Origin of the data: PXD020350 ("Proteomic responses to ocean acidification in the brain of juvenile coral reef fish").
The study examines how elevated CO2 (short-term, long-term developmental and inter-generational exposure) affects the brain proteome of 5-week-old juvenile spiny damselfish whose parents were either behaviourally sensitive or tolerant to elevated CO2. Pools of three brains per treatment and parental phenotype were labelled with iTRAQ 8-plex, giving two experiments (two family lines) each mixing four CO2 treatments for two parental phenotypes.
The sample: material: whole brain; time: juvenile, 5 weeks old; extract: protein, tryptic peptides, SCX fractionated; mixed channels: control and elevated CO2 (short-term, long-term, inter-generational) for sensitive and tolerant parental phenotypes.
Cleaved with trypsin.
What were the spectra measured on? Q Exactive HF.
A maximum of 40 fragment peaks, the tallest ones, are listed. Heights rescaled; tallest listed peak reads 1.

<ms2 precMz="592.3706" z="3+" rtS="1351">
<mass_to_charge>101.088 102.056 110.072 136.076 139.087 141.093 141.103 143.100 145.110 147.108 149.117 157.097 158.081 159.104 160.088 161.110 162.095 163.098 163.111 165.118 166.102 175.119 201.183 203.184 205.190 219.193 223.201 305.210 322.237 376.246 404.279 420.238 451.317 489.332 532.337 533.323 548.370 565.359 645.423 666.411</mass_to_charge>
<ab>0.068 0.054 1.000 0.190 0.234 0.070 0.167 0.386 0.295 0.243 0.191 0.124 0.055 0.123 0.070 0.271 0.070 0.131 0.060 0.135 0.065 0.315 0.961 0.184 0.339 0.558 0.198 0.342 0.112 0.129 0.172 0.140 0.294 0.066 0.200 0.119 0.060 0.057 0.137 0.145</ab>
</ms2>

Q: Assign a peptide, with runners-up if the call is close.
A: (+304.21)-VQILTIHTNK(+304.21)
Reliability: 0.99

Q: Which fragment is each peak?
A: 110.072: immonium H, 305.210: whole tag, 404.279: b1, 451.317: y1, 532.337: b2, 565.359: y2, 645.423: b3, 666.411: y3